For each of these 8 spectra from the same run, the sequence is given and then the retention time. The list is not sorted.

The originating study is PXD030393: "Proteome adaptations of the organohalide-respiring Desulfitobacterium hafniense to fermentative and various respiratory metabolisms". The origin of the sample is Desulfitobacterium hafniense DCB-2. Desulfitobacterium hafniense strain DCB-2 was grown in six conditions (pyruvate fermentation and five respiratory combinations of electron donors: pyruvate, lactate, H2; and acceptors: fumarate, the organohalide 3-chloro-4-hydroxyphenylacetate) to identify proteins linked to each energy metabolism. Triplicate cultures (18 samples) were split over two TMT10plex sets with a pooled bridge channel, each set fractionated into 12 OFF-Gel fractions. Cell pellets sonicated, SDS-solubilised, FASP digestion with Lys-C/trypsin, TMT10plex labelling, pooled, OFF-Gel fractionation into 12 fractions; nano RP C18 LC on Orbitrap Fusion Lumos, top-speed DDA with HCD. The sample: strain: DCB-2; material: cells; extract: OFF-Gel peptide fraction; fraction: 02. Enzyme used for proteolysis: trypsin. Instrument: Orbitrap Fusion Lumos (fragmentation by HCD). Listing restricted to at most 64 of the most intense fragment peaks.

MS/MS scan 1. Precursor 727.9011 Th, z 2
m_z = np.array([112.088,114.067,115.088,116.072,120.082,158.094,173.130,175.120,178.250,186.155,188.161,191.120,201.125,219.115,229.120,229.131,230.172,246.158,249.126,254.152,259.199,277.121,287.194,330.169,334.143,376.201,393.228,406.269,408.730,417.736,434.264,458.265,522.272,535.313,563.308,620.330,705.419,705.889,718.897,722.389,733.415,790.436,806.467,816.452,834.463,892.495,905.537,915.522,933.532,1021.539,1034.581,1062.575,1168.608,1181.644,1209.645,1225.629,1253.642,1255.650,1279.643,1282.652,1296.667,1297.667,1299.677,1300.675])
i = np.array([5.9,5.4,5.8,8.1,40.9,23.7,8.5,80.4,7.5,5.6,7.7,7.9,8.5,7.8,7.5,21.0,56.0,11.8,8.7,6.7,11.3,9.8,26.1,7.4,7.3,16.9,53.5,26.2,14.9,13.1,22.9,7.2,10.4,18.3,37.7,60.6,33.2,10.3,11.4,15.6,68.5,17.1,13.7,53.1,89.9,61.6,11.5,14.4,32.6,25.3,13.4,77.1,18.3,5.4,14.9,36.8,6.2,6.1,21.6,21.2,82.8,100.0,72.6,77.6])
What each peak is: imm. R-NH3 = 112.088 | imm. F = 120.082 | y1-NH3 = 158.094 | int. TV-CO = 173.130 | y1 = 175.120 | int. FA-CO = 191.120 | int. TV = 201.125 | int. FA = 219.115 | int. VE = 229.120 | y2-NH3 = 229.131 | whole tag = 230.172 | y2 = 246.158 | int. FE-CO = 249.126 | a1 = 259.199 | int. FE = 277.121 | b1 = 287.194 | int. TVE = 330.169 | int. FEG = 334.143 | y3-NH3 = 376.201 | y3 = 393.228 | a2 = 406.269 | b2 = 434.264 | y4 = 522.272 | a3 = 535.313 | b3 = 563.308 | b4 = 620.330 | a5 = 705.419 | p-H2O 2+ = 718.897 | y6 = 722.389 | b5 = 733.415 | a6 = 806.467 | b6-H2O = 816.452 | b6 = 834.463 | y8 = 892.495 | a7 = 905.537 | b7-H2O = 915.522 | b7 = 933.532 | y9 = 1021.539 | a8 = 1034.581 | b8 = 1062.575 | y10 = 1168.608 | a9 = 1181.644 | b9 = 1209.645
Candidate: (tmt)-GFEGLTVEFAR
Conf.: 99%
Elution time: 99.7 minutes

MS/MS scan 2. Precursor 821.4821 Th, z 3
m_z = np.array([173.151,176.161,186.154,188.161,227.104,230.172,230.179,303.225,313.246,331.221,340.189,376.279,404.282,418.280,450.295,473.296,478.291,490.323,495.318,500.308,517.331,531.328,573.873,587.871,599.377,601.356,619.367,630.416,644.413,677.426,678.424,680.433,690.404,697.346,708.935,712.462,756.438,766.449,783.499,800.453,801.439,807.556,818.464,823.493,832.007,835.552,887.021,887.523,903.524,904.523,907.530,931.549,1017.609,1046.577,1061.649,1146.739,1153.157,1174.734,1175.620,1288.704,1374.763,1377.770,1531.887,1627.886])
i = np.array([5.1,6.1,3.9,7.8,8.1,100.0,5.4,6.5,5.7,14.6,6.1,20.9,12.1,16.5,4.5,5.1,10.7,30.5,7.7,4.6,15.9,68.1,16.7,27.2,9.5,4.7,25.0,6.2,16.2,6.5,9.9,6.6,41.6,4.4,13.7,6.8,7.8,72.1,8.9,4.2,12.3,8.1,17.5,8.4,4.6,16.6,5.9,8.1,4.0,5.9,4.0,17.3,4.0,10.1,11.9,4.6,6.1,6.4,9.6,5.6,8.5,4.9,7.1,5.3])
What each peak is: int. PE = 227.104 | whole tag = 230.172 | a1 = 303.225 | b1 = 331.221 | int. PEI = 340.189 | y1 = 376.279 | b3 2+ = 418.280 | a2 = 450.295 | y2-NH3 = 473.296 | b2 = 478.291 | y2 = 490.323 | b5 2+ = 531.328 | b6 2+ = 587.871 | y3-H2O = 601.356 | y3 = 619.367 | b7 2+ = 644.413 | y4 = 690.404 | int. PEIIED = 697.346 | b8 2+ = 708.935 | b9 2+ = 766.449 | y5-H2O = 800.453 | y5-NH3 = 801.439 | a3 = 807.556 | y5 = 818.464 | b3 = 835.552 | b11 2+ = 887.021 | b11 2+ M+1 = 887.523 | y6 = 931.549 | y7 = 1046.577 | b5 = 1061.649 | a6 = 1146.739 | b6 = 1174.734 | y8 = 1175.620 | y9 = 1288.704 | b9 = 1531.887 | y12 = 1627.886
Candidate: (tmt)-TFK(tmt)PEIIEDLQAENK(tmt)
Conf.: 99%
Elution time: 98.0 minutes

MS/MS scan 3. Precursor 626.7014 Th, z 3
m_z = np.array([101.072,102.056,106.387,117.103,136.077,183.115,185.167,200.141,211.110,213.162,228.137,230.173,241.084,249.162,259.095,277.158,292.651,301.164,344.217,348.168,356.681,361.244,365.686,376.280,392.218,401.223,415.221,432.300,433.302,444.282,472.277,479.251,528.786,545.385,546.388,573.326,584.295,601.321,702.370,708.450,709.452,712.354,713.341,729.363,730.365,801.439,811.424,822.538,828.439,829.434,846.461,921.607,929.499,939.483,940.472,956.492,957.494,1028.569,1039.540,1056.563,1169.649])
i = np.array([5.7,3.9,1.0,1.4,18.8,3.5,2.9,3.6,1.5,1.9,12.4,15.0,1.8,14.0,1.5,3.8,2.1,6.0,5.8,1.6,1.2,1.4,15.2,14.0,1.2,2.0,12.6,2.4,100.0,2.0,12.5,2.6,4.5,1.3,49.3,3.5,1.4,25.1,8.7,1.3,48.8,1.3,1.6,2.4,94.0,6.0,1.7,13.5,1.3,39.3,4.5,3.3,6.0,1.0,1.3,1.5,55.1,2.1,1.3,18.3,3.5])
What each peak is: imm. Q = 101.072 | imm. E = 102.056 | imm. Y = 136.077 | int. VI-CO = 185.167 | int. VQ-CO = 200.141 | int. VI = 213.162 | int. VQ = 228.137 | whole tag = 230.173 | int. EE-H2O = 241.084 | int. IY-CO = 249.162 | int. EE = 259.095 | int. IY = 277.158 | b1 = 344.217 | y1 = 376.280 | y2 = 433.302 | a2 = 444.282 | b2 = 472.277 | y3 = 546.388 | a3 = 573.326 | b3-NH3 = 584.295 | b3 = 601.321 | a4 = 702.370 | y4 = 709.452 | b4-H2O = 712.354 | b4-NH3 = 713.341 | b4 = 730.365 | a5 = 801.439 | b5-H2O = 811.424 | y5 = 822.538 | b5 = 829.434 | y6 = 921.607 | a6 = 929.499 | b6-H2O = 939.483 | b6-NH3 = 940.472 | b6 = 957.494 | a7 = 1028.569 | b7-NH3 = 1039.540 | b7 = 1056.563 | b8 = 1169.649
Candidate: (tmt)-NQEEVQVIYIGK(tmt)
Conf.: 99%
Elution time: 90.1 minutes

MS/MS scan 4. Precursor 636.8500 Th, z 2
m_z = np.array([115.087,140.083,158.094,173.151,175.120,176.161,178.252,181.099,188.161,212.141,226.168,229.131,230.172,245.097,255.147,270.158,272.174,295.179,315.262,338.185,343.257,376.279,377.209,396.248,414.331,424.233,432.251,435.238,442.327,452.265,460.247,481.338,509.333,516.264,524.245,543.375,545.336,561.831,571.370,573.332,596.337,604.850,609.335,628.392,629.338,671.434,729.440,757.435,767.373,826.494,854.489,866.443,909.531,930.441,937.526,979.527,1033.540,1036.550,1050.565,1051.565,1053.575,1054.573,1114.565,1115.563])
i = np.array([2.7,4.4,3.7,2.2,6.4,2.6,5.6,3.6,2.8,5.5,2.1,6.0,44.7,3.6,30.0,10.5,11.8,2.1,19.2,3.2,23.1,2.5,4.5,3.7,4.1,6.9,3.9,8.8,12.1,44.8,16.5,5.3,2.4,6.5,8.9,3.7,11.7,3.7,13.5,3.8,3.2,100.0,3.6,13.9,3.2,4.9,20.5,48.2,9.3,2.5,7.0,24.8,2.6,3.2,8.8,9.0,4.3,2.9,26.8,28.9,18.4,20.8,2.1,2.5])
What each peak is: y1-NH3 = 158.094 | y1 = 175.120 | whole tag = 230.172 | y2-NH3 = 255.147 | y2 = 272.174 | a1 = 315.262 | b1 = 343.257 | a2 = 414.331 | b2 = 442.327 | y4-CH4SO = 452.265 | y4 = 516.264 | a3 = 543.375 | b3 = 571.370 | p-CH4SO 2+ = 604.850 | b4 = 628.392 | a5 = 729.440 | b5 = 757.435 | y7-CH4SO = 767.373 | a6 = 826.494 | b6 = 854.489 | y8-CH4SO = 866.443 | y8 = 930.441 | b7-CH4SO = 937.526
Candidate: (tmt)-IVEGEPM(ox)PR
Conf.: 99%
Elution time: 63.4 minutes

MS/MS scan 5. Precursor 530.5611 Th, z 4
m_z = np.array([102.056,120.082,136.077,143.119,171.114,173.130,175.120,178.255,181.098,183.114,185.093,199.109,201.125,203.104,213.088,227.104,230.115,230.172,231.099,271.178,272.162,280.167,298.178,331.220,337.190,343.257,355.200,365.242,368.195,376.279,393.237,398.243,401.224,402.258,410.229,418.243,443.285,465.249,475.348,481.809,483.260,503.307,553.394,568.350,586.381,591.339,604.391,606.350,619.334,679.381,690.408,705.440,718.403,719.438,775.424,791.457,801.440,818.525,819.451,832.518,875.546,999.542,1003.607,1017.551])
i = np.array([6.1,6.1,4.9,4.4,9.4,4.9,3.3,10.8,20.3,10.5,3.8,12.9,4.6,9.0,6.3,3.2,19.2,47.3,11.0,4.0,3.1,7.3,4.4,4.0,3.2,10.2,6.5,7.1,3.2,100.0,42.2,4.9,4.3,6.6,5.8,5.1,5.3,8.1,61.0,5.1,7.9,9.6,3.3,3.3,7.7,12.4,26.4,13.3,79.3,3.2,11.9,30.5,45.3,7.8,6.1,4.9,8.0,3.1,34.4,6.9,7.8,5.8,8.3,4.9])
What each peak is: imm. E = 102.056 | imm. Y = 136.077 | int. GI-CO = 143.119 | int. GI = 171.114 | int. VT-CO = 173.130 | int. TP-H2O = 181.098 | int. VT-H2O = 183.114 | int. TP = 199.109 | int. VT = 201.125 | int. TE-CO = 203.104 | int. TE-H2O = 213.088 | int. PE = 227.104 | whole tag = 230.172 | int. TE = 231.099 | int. GIT = 272.162 | int. VTP-H2O = 280.167 | int. VTP = 298.178 | int. PTVG = 355.200 | a1 = 365.242 | y1 = 376.279 | b1 = 393.237 | y2 = 475.348 | int. PTVGAG = 483.260 | y3-H2O = 586.381 | a3 = 591.339 | y3 = 604.391 | b3 = 619.334 | a4 = 690.408 | y4 = 705.440 | b4 = 718.403 | a5 = 791.457 | b5-H2O = 801.440 | y5 = 818.525 | b5 = 819.451 | y6 = 875.546 | b7-H2O = 999.542 | y8 = 1003.607 | b7 = 1017.551
Candidate: (tmt)-YPEVTPTVGAGITEVK(tmt)
Conf.: 99%
Elution time: 94.0 minutes

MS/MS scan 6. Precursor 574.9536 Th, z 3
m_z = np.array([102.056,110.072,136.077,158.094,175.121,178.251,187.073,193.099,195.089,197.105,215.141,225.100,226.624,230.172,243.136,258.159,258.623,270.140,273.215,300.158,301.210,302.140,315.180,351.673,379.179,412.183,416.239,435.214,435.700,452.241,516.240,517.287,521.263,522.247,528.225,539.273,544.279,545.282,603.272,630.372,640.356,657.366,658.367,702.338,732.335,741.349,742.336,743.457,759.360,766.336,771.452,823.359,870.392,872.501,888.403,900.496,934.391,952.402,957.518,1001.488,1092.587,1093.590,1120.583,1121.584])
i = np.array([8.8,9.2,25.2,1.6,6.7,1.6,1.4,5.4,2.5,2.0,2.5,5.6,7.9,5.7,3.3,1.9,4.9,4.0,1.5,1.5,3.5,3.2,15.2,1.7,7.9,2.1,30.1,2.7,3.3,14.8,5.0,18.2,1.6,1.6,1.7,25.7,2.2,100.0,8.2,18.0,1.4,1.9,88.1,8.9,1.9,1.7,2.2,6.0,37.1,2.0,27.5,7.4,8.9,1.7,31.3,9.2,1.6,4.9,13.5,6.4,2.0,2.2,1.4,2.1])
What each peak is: imm. E = 102.056 | imm. H = 110.072 | imm. Y = 136.077 | y1-NH3 = 158.094 | y1 = 175.121 | int. EG = 187.073 | int. HG = 195.089 | int. SH-CO = 197.105 | int. EL-CO = 215.141 | int. SH = 225.100 | y4-CH4SO 2+ = 226.624 | whole tag = 230.172 | int. EL = 243.136 | y2-CH4SO = 258.159 | y4 2+ = 258.623 | y5-CH4SO 2+ = 270.140 | a1 = 273.215 | int. LEG = 300.158 | b1 = 301.210 | y5 2+ = 302.140 | y3-CH4SO = 315.180 | y3 = 379.179 | y7 2+ = 412.183 | b2 = 416.239 | y4-CH4SO = 452.241 | y4 = 516.240 | a3 = 517.287 | y5-CH4SO = 539.273 | b3 = 545.282 | y5 = 603.272 | a4 = 630.372 | b4-H2O = 640.356 | b4 = 658.367 | y6-CH4SO = 702.338 | a5 = 743.457 | y7-CH4SO = 759.360 | y6 = 766.336 | b5 = 771.452 | y7 = 823.359 | a6 = 872.501 | y8-CH4SO = 888.403 | b6 = 900.496 | y8-H2O = 934.391 | y8 = 952.402 | b7 = 957.518 | y9-CH4SO = 1001.488 | a8 = 1092.587 | a8 M+1 = 1093.590 | b8 = 1120.583
Candidate: (tmt)-ADELLEGYSHGM(ox)R
Conf.: 99%
Elution time: 75.0 minutes

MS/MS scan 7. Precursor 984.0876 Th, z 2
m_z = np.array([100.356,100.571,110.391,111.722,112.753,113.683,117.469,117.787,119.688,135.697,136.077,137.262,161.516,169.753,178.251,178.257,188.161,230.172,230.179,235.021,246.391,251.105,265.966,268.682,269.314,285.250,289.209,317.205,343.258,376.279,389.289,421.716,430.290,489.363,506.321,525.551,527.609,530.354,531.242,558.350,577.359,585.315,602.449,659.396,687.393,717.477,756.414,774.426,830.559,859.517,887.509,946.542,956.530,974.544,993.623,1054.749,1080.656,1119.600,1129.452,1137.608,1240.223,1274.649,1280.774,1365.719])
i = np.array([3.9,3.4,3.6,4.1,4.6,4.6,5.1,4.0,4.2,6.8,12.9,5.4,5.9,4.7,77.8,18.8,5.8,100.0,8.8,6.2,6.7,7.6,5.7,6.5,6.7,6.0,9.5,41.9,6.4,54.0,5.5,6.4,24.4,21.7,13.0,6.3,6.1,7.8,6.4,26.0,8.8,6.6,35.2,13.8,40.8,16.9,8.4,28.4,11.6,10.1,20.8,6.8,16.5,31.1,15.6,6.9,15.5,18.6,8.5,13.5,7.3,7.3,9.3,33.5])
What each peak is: imm. Y = 136.077 | whole tag = 230.172 | int. SY = 251.105 | a1 = 289.209 | b1 = 317.205 | y1 = 376.279 | b2 = 430.290 | y2 = 489.363 | a3 = 530.354 | b3 = 558.350 | y3 = 602.449 | a4 = 659.396 | b4 = 687.393 | y4 = 717.477 | b5-H2O = 756.414 | b5 = 774.426 | y5 = 830.559 | a6 = 859.517 | b6 = 887.509 | a7 = 946.542 | b7-H2O = 956.530 | b7 = 974.544 | y6 = 993.623 | y7 = 1080.656 | b8-H2O = 1119.600 | b8 = 1137.608 | y9 = 1280.774 | b10 = 1365.719
Candidate: (tmt)-SLQESLSYLDLLK(tmt)
Conf.: 99%
Elution time: 121.3 minutes

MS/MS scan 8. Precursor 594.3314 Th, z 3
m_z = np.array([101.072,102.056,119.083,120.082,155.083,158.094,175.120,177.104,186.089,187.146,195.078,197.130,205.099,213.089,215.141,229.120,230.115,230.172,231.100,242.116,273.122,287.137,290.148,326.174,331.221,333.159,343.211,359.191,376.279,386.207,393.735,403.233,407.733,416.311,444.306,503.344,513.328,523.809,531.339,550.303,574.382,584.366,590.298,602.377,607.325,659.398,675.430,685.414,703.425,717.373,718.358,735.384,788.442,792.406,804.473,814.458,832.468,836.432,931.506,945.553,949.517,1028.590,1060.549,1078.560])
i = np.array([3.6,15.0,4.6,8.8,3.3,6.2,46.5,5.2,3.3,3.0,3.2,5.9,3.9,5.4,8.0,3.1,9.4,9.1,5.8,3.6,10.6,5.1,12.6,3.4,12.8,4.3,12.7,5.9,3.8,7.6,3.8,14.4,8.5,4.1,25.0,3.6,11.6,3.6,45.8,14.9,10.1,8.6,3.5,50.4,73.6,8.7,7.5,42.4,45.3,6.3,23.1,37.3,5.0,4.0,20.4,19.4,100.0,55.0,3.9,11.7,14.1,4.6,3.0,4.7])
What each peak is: imm. Q = 101.072 | imm. E = 102.056 | imm. F = 120.082 | y1-NH3 = 158.094 | y1 = 175.120 | int. GF-CO = 177.104 | int. QG = 186.089 | int. LT-CO = 187.146 | int. LT-H2O = 197.130 | int. GF = 205.099 | int. TE-H2O = 213.089 | int. LT = 215.141 | int. LD = 229.120 | int. TQ = 230.115 | whole tag = 230.172 | int. TE = 231.100 | y2-NH3 = 273.122 | int. TQG = 287.137 | y2 = 290.148 | b1 = 331.221 | int. QGF = 333.159 | y6-H2O 2+ = 359.191 | y3-NH3 = 386.207 | y3 = 403.233 | a2 = 416.311 | b2 = 444.306 | a3 = 503.344 | b3-H2O = 513.328 | b3 = 531.339 | y4 = 550.303 | a4 = 574.382 | b4-H2O = 584.366 | b4 = 602.377 | y5 = 607.325 | a5 = 675.430 | b5-H2O = 685.414 | b5 = 703.425 | y6-H2O = 717.373 | y6-NH3 = 718.358 | y6 = 735.384 | a6 = 804.473 | b6-H2O = 814.458 | b6 = 832.468 | y7 = 836.432 | y8-H2O = 931.506 | b7 = 945.553 | y8 = 949.517 | b8-H2O = 1028.590 | y9-H2O = 1060.549 | y9 = 1078.560
Candidate: (tmt)-TLSATELTQGFLDR
Conf.: 99%
Elution time: 103.9 minutes